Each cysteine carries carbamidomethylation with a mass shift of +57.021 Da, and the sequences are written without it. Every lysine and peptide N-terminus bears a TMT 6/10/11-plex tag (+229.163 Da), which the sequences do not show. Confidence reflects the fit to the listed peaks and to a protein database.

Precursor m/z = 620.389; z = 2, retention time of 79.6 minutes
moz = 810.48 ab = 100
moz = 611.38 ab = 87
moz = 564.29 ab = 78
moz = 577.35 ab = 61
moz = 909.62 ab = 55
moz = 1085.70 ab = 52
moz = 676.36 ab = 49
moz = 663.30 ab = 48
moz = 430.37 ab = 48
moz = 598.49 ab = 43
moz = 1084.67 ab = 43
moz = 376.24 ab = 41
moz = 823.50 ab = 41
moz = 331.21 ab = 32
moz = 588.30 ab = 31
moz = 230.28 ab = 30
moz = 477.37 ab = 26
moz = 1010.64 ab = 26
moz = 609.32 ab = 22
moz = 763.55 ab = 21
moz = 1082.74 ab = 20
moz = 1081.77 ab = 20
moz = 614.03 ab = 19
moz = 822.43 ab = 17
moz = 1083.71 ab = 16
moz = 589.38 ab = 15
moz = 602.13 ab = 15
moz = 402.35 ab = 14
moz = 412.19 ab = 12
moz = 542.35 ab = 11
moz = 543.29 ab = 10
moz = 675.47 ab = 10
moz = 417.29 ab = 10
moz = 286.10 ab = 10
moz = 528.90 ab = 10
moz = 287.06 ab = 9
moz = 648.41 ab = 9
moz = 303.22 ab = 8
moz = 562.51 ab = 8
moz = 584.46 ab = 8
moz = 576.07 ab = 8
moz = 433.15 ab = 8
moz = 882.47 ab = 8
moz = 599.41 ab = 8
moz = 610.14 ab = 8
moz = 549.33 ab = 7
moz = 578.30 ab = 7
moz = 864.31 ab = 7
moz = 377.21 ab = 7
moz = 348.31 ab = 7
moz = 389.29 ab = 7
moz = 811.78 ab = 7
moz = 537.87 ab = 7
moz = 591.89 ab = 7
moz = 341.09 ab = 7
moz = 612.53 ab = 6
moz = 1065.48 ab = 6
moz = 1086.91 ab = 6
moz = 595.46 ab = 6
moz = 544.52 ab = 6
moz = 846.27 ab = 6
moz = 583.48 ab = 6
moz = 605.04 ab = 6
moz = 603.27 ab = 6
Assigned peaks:
303.22  a1
331.21  b1
376.24  y1
377.21  y1 13C
402.35  a2
412.19  b2-H2O
430.37  b2
477.37  y2
549.33  a3
564.29  y3
577.35  b3
578.30  b3 13C
611.38  prec-H2O^2
648.41  a4
663.30  y4
676.36  b4
763.55  b5
810.48  y5
864.31  b6
909.62  y6
Call: TVFVSTK (confidence 99%)
Mods: only the fixed ones
Intensity explained: 53%
Bonds covered: 6 of 6

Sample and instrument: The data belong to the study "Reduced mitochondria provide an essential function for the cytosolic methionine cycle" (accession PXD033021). The sample is from Paratrimastix pyriformis. Recorded for this sample: material: cells; tmt channels: differential centrifugation subcellular fractions (LOPIT). Proteolysis was carried out with trypsin. The fragmentation method was CID, and the measurements were made on Orbitrap Fusion. MS2 resolution: low (0.5 m/z tolerance).